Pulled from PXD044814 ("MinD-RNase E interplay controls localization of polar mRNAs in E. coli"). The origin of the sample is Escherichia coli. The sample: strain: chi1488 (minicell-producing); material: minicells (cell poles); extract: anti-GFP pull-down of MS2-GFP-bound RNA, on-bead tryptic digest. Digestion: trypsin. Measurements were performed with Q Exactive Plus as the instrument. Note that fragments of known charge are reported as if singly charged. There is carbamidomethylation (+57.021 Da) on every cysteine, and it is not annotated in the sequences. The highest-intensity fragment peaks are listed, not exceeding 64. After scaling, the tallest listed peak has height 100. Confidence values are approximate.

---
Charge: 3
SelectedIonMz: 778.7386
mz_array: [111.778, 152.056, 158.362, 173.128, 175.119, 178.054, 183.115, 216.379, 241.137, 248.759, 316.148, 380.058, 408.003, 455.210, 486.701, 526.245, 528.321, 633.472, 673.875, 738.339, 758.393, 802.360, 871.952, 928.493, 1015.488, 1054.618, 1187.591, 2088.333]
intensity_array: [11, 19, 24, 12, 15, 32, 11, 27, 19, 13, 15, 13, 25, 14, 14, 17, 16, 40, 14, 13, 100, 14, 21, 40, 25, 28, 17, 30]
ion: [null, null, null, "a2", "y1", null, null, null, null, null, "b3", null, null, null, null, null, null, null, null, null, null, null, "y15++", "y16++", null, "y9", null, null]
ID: VTDYLQM(ox)GQEVPVKVLEVDR
Conf.: 90%
Could also be: n/a
Molecular formula: C102H168N26O34S
Theoretical neutral mass: 2333.1937 Da
Matched intensity: 21%
Bonds covered: 5 of 19
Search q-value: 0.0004
Species: Escherichia coli
Observed mass: 2333.194 Da
Residues whose order the peaks leave open: V1-D3, Q6-V11, P12-D19